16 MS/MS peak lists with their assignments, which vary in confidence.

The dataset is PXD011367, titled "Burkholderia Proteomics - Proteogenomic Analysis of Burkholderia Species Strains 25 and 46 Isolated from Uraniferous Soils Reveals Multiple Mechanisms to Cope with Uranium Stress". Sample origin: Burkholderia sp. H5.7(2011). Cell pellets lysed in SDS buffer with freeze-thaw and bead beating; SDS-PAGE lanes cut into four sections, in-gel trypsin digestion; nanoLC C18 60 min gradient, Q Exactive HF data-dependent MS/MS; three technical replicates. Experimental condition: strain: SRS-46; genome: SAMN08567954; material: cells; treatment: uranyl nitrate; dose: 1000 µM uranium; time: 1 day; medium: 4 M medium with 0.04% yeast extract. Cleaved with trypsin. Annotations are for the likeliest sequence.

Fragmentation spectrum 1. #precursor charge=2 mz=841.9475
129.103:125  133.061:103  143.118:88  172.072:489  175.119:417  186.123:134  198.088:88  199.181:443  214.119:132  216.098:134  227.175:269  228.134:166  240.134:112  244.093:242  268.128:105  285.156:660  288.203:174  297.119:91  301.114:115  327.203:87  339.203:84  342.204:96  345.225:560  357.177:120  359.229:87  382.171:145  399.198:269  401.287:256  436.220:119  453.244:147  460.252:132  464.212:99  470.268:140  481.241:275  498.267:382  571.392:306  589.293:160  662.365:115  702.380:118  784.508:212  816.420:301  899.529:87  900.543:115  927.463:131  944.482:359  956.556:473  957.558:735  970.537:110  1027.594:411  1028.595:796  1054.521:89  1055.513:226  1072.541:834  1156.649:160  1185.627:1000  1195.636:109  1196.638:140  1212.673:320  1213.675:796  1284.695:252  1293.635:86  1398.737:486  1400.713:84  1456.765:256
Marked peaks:
175.119: y1 +R
288.203: y2 +L
345.225: y3 +G
460.252: y4 +D
589.293: y5 +E
702.380: y6 +L
816.420: y7 +N
944.482: y8 +Q
1072.541: y9 +Q
1185.627: y10 +I
1284.695: y11 +V
1398.737: y12 +N
172.072: b2 +NG
285.156: b3 +I
399.198: b4 +N
498.267: b5 +V
927.463: y8-NH3
1054.521: y9-H2O
1055.513: y9-NH3
268.128: b3-NH3
382.171: b4-NH3
481.241: b5-NH3
186.123: internal-NV-CO
214.119: internal-NV
228.134: internal-IN
327.203: internal-INV
357.177: internal-NLE
Interpretation: NGINVIQQNLEDGLR
Posterior probability: 99%
Modified residues: none | Theoretical neutral mass: 1681.8747 Da | Neutral mass: 1681.880 Da | Stretches of unproven order: N1-G2
Another precursor seems to contribute: LLDQGQAGDNVGILLR (2+), giving b2 227.175, b3 342.204, y3 401.287, y5 571.392, y7 784.508, y8 899.529, y9 956.556, y10 1027.594, y12 1212.673

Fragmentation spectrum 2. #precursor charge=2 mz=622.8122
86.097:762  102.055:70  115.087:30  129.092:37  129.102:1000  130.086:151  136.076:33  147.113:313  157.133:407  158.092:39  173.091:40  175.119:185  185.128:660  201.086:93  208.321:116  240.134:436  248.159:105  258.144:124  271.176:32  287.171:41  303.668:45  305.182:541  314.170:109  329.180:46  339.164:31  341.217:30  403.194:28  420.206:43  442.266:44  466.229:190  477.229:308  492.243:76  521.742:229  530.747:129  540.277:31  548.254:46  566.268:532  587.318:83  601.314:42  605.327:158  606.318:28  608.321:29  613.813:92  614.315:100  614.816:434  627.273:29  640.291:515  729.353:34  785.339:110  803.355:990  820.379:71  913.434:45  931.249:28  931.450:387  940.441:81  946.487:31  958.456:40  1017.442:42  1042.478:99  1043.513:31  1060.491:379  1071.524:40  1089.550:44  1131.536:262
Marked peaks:
147.113: y1 +K
248.159: y2 +T
305.182: y3 +G
420.206: y4 +D
477.229: y5 +G
640.291: y6 +Y
803.355: y7 +Y
931.450: y8 +K
466.229: y8++
1060.491: y9 +E
530.747: y9++
1131.536: y10 +A
566.268: y10++
185.128: b2 +IA
314.170: b3 +E
442.266: b4 +K
605.327: b5 +Y
940.441: b8 +YGD
129.102: y1-H2O
130.086: y1-NH3
287.171: y3-H2O
785.339: y7-H2O
913.434: y8-H2O
1042.478: y9-H2O
521.742: y9-H2O++
587.318: b5-H2O
157.133: a2
173.091: internal-AE-CO
201.086: internal-AE
240.134: internal-EK-H2O
258.144: internal-EK
329.180: internal-AEK
492.243: internal-AEKY
86.097: imm L/I
102.055: imm E
136.076: imm Y
Interpretation: IAEKYYGDGTK
Posterior probability: 99%
Modified residues: none | Theoretical neutral mass: 1243.6085 Da | Neutral mass: 1243.610 Da | Stretches of unproven order: none

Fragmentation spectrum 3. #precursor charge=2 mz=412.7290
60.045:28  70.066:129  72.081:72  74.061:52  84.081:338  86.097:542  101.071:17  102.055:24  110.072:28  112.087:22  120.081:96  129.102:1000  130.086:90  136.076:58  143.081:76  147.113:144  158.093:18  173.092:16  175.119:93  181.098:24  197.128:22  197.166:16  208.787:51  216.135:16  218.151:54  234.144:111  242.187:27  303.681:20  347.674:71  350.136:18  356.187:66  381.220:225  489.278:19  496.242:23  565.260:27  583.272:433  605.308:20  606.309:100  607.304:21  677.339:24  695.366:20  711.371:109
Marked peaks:
147.113: y1 +K
234.144: y2 +S
381.220: y3 +F
496.242: y4 +D
583.272: y5 +S
711.371: y6 +K
356.187: y6++
242.187: b2 +LK
129.102: y1-H2O
130.086: y1-NH3
216.135: y2-H2O
565.260: y5-H2O
347.674: y6-NH3++
350.136: internal-SDF
60.045: imm S
84.081: imm K-NH3
86.097: imm L/I
120.081: imm F
Interpretation: LKSDFSK
Posterior probability: 99%
Modified residues: none | Theoretical neutral mass: 823.4440 Da | Neutral mass: 823.443 Da | Stretches of unproven order: none

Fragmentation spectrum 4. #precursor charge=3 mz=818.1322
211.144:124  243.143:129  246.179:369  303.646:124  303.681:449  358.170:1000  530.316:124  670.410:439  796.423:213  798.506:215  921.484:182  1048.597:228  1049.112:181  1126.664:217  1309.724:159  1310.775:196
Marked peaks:
246.179: y2 +VK
670.410: y6
798.506: y7 +K
243.143: b3 +GGK
358.170: b4 +D
796.423: b8
1309.724: b13-H2O
211.144: internal-PL
Interpretation: GGKDPLEVFTVALNNVKPVVEVK
Posterior probability: 90%
Modified residues: none | Theoretical neutral mass: 2451.3737 Da | Neutral mass: 2451.375 Da | Stretches of unproven order: G1-K3, P5-V8, F9-V16, P18-E21, V22-K23

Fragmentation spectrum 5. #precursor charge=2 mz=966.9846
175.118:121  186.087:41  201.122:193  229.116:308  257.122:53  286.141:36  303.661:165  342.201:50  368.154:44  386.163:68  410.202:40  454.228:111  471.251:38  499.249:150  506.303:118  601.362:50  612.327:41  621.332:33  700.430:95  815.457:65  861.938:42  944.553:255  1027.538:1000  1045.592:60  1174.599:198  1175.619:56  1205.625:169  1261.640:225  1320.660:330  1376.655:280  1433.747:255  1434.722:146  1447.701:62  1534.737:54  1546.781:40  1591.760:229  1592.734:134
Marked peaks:
175.118: y1 +R
601.362: y5
700.430: y6 +V
815.457: y7 +D
1027.538: y9 +PD
1174.599: y10 +F
1261.640: y11 +S
1376.655: y12 +D
1447.701: y13 +A
1534.737: y14 +S
1591.760: y15 +G
229.116: b2 +DL
342.201: b3 +I
201.122: a2
286.141: internal-DVA
Interpretation: DLIGSADSFPDDVAELLR
Posterior probability: 99%
Modified residues: none | Theoretical neutral mass: 1931.9476 Da | Neutral mass: 1931.955 Da | Stretches of unproven order: D1-L2, P10-D11, A14-L17

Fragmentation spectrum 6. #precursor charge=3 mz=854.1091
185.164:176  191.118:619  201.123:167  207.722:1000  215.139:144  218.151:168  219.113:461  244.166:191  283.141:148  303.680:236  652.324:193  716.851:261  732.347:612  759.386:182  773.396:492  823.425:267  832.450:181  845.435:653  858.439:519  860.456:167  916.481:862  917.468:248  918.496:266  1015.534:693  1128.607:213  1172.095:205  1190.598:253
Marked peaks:
218.151: y2 +AK
732.347: y7
845.435: y8 +I
916.481: y9 +A
1015.534: y10 +V
1128.607: y11 +I
219.113: b2 +AF
652.324: b11++
716.851: b12++ +E
773.396: b13++ +I
858.439: b15++ +VA
1172.095: b21++
201.123: y2-NH3
191.118: a2
Interpretation: AFYENGKKHDIEIVAINDLGDAK
Posterior probability: 45%
Lower-ranked matches: AFYENGKKHDLEIVAINDLGDAK 45%
The I/L forms fit the peaks equally well.
Neutral mass: 2559.305 Da

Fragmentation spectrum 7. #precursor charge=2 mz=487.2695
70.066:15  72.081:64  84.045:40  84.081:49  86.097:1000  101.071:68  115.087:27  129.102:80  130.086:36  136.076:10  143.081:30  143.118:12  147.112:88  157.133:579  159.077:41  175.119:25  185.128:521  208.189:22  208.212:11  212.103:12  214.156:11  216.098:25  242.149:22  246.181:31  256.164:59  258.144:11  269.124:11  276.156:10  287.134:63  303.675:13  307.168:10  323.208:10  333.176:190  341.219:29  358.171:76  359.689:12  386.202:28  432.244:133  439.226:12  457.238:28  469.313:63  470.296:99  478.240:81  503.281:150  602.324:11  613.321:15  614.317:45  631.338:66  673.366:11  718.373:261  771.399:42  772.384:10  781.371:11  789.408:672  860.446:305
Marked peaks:
147.112: y1 +K
276.156: y2 +E
333.176: y3 +G
432.244: y4 +V
503.281: y5 +A
631.338: y6 +Q
718.373: y7 +S
359.689: y7++
789.408: y8 +A
860.446: y9 +A
185.128: b2 +LA
256.164: b3 +A
129.102: y1-H2O
130.086: y1-NH3
258.144: y2-H2O
614.317: y6-NH3
307.168: y6-H2O++
771.399: y8-H2O
772.384: y8-NH3
386.202: y8-H2O++
157.133: a2
115.087: internal-AA-CO
143.081: internal-AA
159.077: internal-AS
216.098: internal-SQ
269.124: internal-ASQ-H2O
287.134: internal-ASQ
358.171: internal-AASQ
72.081: imm V
84.045: imm E-H2O
84.081: imm K-NH3
86.097: imm L/I
101.071: imm Q
Interpretation: LAASQAVGEK
Posterior probability: 99%
Modified residues: none | Theoretical neutral mass: 972.5240 Da | Neutral mass: 972.524 Da | Stretches of unproven order: none

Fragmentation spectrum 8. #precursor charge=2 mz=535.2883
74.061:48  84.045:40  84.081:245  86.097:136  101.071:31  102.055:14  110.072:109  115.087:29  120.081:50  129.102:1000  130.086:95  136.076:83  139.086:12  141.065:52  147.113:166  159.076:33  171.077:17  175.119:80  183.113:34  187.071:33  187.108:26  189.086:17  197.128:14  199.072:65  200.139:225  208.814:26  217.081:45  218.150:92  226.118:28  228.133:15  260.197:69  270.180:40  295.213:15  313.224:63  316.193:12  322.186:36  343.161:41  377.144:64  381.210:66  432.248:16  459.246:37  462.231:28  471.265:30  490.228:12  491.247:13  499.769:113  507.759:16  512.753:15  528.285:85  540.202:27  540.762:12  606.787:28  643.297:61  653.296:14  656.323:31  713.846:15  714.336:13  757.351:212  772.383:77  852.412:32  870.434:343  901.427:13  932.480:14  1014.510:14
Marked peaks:
147.113: y1 +K
218.150: y2 +A
381.210: y3 +Y
528.285: y4 +F
757.351: y6 +ND
870.434: y7 +I
499.769: y8++ +K
200.139: b2 +AK
313.224: b3 +I
462.231: b8++
129.102: y1-H2O
130.086: y1-NH3
183.113: b2-NH3
295.213: b3-H2O
228.133: internal-IN
343.161: internal-IND
377.144: internal-NDF
490.228: internal-INDF
84.081: imm K-NH3
86.097: imm L/I
120.081: imm F
136.076: imm Y
Interpretation: AKINDFYAK
Posterior probability: 99%
Modified residues: none | Theoretical neutral mass: 1068.5604 Da | Neutral mass: 1068.562 Da | Stretches of unproven order: N4-D5

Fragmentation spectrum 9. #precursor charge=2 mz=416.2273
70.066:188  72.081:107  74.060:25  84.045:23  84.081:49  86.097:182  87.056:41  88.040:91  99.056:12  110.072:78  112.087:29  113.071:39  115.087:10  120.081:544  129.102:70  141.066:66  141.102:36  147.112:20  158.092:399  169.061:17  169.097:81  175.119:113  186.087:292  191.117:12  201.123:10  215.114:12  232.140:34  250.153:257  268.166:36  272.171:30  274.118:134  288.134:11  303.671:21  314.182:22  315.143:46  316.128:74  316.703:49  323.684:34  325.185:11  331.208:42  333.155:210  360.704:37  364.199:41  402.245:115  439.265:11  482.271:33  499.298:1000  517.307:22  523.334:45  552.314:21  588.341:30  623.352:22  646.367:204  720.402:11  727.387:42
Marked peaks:
175.119: y1 +R
232.140: y2 +G
331.208: y3 +V
402.245: y4 +A
499.298: y5 +P
250.153: y5++
646.367: y6 +F
323.684: y6++
186.087: b2 +NA
333.155: b3 +F
215.114: y2-NH3
314.182: y3-NH3
482.271: y5-NH3
169.061: b2-NH3
315.143: b3-H2O
316.128: b3-NH3
87.056: a1
158.092: a2
141.102: internal-PA-CO
169.097: internal-PA
268.166: internal-PAV
325.185: internal-PAVG
70.066: imm P
72.081: imm V
112.087: imm R-NH3
120.081: imm F
Interpretation: NAFPAVGR
Posterior probability: 99%
Modified residues: none | Theoretical neutral mass: 830.4399 Da | Neutral mass: 830.440 Da | Stretches of unproven order: N1-A2

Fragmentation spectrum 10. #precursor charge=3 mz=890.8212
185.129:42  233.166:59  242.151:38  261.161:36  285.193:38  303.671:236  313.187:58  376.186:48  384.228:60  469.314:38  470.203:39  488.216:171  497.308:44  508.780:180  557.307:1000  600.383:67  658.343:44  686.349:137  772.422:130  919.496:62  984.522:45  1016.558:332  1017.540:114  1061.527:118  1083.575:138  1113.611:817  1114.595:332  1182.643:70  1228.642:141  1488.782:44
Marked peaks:
600.383: y6
772.422: y8 +GD
919.496: y9 +F
1016.558: y10 +P
508.780: y10++
1113.611: y11 +P
557.307: y11++
1228.642: y12 +D
1488.782: y14 +FL
185.129: b2 +LA
313.187: b4 +AG
497.308: b6 +LA
984.522: b11
1083.575: b12 +V
1182.643: b13 +V
1114.595: y22-NH3++
285.193: a4
469.314: a6
233.166: internal-FL-CO
242.151: internal-AGL
261.161: internal-FL
376.186: internal-FLD
488.216: internal-PGAFD
Interpretation: LAAGLAPGAFDVVFLDPPFGDAAVLAR
Posterior probability: 90%
Modified residues: none | Theoretical neutral mass: 2669.4217 Da | Neutral mass: 2669.442 Da | Stretches of unproven order: L1-A2, A3-G4, L5-A6, P7-D11, F14-L15, G20-D21, A22-R27

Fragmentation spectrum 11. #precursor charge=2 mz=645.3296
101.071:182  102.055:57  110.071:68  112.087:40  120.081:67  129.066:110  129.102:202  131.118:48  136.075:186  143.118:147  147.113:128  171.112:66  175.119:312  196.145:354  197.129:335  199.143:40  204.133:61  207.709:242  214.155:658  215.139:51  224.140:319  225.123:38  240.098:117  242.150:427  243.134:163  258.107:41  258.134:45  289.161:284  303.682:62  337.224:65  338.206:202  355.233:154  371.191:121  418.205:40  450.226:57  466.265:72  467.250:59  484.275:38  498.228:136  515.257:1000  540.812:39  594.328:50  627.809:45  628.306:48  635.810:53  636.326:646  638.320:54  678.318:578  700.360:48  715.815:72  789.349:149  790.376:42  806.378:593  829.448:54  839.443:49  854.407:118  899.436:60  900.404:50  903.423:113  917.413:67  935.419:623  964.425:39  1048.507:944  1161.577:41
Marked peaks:
175.119: y1 +R
289.161: y2 +N
418.205: y3 +E
515.257: y4 +P
678.318: y5 +Y
806.378: y6 +Q
935.419: y7 +E
1048.507: y8 +L
1161.577: y9 +L
242.150: b2 +QL
355.233: b3 +L
484.275: b4 +E
498.228: y4-NH3
789.349: y6-NH3
917.413: y7-H2O
224.140: b2-H2O
225.123: b2-NH3
337.224: b3-H2O
338.206: b3-NH3
466.265: b4-H2O
467.250: b4-NH3
594.328: b5-H2O
101.071: a1
214.155: a2
636.326: precursor-H2O++
215.139: internal-LE-CO
240.098: internal-EQ-H2O
243.134: internal-LE
258.107: internal-EQ
371.191: internal-LEQ
102.055: imm E
112.087: imm R-NH3
136.075: imm Y
Interpretation: QLLEQYPENR
Posterior probability: 99%
Modified residues: none | Theoretical neutral mass: 1288.6412 Da | Neutral mass: 1288.645 Da | Stretches of unproven order: none

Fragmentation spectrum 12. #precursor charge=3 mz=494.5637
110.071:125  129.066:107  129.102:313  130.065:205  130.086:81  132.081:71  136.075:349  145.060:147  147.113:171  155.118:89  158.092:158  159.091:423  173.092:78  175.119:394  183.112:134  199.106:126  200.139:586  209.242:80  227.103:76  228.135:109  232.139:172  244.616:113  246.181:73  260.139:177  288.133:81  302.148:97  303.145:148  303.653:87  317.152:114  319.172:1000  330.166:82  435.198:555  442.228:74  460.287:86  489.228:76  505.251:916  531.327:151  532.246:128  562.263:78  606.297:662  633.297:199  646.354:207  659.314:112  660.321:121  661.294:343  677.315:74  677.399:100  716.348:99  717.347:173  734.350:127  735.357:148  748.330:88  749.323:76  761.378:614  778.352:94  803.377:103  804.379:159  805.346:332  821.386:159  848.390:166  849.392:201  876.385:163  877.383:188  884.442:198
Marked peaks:
175.119: y1 +R
232.139: y2 +G
319.172: y3 +S
505.251: y4 +W
606.297: y5 +T
303.653: y5++
734.350: y7 +GA
821.386: y8 +S
435.198: b3 +YRD
532.246: b4 +P
661.294: b5 +E
748.330: b6 +S
805.346: b7 +G
876.385: b8 +A
158.092: y1-NH3
302.148: y3-NH3
244.616: y4-NH3++
330.166: y6-H2O++
716.348: y7-H2O
803.377: y8-H2O
303.145: b2-NH3
633.297: a5
848.390: a8
129.066: internal-GA
145.060: internal-SG
173.092: internal-AT
199.106: internal-PE-CO
227.103: internal-PE
260.139: internal-TW-CO
288.133: internal-TW
136.075: imm Y
159.091: imm W
Interpretation: YRDPESGATWSGR
Posterior probability: 99%
Modified residues: none | Theoretical neutral mass: 1480.6695 Da | Neutral mass: 1480.669 Da | Stretches of unproven order: Y1-D3

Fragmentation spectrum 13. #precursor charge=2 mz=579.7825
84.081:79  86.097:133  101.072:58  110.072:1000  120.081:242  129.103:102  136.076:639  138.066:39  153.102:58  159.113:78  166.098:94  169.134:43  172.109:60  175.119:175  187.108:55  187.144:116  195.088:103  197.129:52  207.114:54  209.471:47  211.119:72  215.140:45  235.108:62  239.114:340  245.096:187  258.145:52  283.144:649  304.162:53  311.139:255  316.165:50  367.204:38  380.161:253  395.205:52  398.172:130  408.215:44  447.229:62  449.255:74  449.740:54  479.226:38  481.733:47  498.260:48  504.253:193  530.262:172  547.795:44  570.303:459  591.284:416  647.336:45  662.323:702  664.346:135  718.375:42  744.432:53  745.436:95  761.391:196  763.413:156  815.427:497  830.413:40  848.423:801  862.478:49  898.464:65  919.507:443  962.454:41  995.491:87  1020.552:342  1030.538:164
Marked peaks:
175.119: y1 +R
304.162: y2 +E
761.391: y6
848.423: y7 +S
995.491: y8 +F
311.139: b2 +YF
398.172: b3 +S
830.413: y7-H2O
380.161: b3-H2O
283.144: a2
120.081: imm F
136.076: imm Y
Interpretation: YFSERATER
Posterior probability: 95%
Modified residues: none | Theoretical neutral mass: 1157.5465 Da | Neutral mass: 1157.550 Da | Stretches of unproven order: E4-T7

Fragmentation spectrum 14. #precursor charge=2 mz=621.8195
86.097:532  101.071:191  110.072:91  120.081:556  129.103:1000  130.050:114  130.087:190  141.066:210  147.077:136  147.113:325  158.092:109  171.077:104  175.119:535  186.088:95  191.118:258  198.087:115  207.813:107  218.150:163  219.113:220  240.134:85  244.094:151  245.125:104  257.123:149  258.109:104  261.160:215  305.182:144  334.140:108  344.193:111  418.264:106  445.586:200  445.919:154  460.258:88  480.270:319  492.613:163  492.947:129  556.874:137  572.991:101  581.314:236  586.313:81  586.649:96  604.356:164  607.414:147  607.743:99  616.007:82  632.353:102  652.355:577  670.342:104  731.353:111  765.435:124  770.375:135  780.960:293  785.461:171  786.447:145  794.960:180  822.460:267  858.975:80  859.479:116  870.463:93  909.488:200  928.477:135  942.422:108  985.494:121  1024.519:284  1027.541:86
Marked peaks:
175.119: y1 +R
480.270: y4 +PHA
581.314: y5 +T
652.355: y6 +A
765.435: y7 +I
822.460: y8 +G
909.488: y9 +S
1024.519: y10 +D
219.113: b2 +FA
334.140: b3 +D
158.092: y1-NH3
191.118: a2
86.097: imm L/I
110.072: imm H
120.081: imm F
Interpretation: FADSGIATPHAR
Posterior probability: 99%
Modified residues: none | Theoretical neutral mass: 1241.6153 Da | Neutral mass: 1241.624 Da | Stretches of unproven order: F1-A2, P9-A11

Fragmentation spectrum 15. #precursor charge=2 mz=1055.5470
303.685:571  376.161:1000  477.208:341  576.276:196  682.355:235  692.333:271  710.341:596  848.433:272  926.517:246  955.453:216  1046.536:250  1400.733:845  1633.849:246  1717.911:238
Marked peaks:
376.161: y3 +HGY
477.208: y4 +T
576.276: y5 +V
1400.733: y13
848.433: y16++ +GTH
710.341: b7
1633.849: b16
692.333: b7-H2O
1046.536: precursor-H2O++
Interpretation: SIVDGTHPDLSVLSLVTHGY
Posterior probability: 90%
Modified residues: none | Theoretical neutral mass: 2109.0742 Da | Neutral mass: 2109.079 Da | Stretches of unproven order: S1-D4, G5-H7, P8-L15, H18-Y20

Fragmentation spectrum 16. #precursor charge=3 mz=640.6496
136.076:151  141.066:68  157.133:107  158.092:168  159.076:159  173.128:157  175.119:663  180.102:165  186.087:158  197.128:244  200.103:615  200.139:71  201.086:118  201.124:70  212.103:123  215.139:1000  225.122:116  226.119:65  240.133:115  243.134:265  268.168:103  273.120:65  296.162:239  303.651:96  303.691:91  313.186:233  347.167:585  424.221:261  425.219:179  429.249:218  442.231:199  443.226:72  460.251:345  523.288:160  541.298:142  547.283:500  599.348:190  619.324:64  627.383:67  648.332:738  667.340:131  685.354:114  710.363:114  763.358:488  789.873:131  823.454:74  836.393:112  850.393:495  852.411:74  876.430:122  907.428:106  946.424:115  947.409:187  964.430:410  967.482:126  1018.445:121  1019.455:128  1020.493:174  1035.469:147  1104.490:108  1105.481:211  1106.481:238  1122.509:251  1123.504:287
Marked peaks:
175.119: y1 +R
347.167: y3 +GD
460.251: y4 +I
547.283: y5 +S
648.332: y6 +T
763.358: y7 +D
850.393: y8 +S
964.430: y9 +N
1035.469: y10 +A
1122.509: y11 +S
243.134: b2 +EI
442.231: b4 +AQ
541.298: b5 +V
685.354: b7 +GS
158.092: y1-NH3
273.120: y2-NH3
443.226: y4-NH3
946.424: y9-H2O
947.409: y9-NH3
1018.445: y10-NH3
1104.490: y11-H2O
1105.481: y11-NH3
225.122: b2-H2O
296.162: b3-H2O
424.221: b4-H2O
523.288: b5-H2O
667.340: b7-H2O
215.139: a2
141.066: internal-SA-H2O
159.076: internal-SA
173.128: internal-SI-CO
186.087: internal-AN
200.103: internal-AQ
201.124: internal-SI
313.186: internal-IAQ
1019.455: y10-NH3 13C
1106.481: y11-NH3 13C
1123.504: y11 13C
Interpretation: EIAQVGSISANSDTSIGDR
Posterior probability: 99%
Modified residues: none | Theoretical neutral mass: 1918.9232 Da | Neutral mass: 1918.927 Da | Stretches of unproven order: E1-I2, A3-Q4, G6-S7, G17-D18